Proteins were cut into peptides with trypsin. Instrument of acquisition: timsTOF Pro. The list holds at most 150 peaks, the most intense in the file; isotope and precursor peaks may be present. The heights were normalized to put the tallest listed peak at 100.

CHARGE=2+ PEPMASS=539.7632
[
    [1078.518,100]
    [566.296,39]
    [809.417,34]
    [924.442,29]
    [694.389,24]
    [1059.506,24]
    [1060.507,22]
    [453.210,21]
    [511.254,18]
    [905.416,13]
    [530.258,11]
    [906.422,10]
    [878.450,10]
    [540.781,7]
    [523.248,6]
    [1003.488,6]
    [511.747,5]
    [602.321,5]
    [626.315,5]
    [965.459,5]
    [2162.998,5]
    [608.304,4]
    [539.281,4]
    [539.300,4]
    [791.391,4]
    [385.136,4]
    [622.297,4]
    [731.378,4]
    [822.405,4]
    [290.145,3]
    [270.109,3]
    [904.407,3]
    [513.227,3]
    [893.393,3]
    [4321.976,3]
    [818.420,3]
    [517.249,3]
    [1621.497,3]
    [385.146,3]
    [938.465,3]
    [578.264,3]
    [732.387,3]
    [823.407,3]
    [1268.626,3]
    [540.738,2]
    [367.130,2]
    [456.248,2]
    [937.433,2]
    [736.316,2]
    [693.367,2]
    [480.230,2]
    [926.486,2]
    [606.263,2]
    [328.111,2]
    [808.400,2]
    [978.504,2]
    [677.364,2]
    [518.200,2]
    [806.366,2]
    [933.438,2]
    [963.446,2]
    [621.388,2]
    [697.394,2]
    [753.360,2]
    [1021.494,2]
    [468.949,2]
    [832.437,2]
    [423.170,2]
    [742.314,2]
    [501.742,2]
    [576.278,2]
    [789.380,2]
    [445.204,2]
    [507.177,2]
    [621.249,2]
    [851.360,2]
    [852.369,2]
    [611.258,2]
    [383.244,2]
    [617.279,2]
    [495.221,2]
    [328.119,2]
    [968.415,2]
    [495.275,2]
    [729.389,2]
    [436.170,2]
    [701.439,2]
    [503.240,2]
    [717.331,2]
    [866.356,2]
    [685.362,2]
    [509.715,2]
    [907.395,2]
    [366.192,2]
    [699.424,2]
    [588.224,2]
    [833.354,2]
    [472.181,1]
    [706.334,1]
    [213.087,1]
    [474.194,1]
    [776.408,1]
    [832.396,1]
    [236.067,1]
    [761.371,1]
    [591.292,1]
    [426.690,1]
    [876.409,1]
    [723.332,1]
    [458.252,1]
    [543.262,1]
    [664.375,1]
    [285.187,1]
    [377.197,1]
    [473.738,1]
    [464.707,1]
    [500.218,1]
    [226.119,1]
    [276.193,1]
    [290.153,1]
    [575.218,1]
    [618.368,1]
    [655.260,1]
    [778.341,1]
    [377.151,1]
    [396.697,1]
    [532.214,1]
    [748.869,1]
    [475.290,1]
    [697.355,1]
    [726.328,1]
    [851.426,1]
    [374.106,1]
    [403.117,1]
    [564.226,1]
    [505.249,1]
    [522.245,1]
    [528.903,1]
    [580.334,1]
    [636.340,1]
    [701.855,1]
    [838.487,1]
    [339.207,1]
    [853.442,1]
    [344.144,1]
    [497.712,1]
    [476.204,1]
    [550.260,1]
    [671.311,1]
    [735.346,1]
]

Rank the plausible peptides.
GPDDKLYDR (0.99)

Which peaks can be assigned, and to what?
parent at 1078.518, y(4) at 566.296, y(6) at 809.417, y(7) at 924.442, y(5) at 694.389, y(3) at 453.210, y(8)++ at 511.254, y(8)-H2O at 1003.488, b(6) at 626.315, b(6)-H2O at 608.304, b(4) at 385.136, y(2) at 290.145, b(3) at 270.109, b(8) at 904.407, b(5) at 513.227, y(5)-NH3 at 677.364, y(8) at 1021.494, b(7) at 789.380, b(5)-H2O at 495.221, a(8) at 876.409, y(6)-NH3++ at 396.697

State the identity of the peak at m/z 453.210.
m/z: 453.210 | Ion: y(3) | Description: the last 3 residues (YDR), charge 1+

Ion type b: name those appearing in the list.
b3, b4, b5, b6, b7 and b8.

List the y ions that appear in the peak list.
y2, y3, y4, y5, y6, y7 and y8.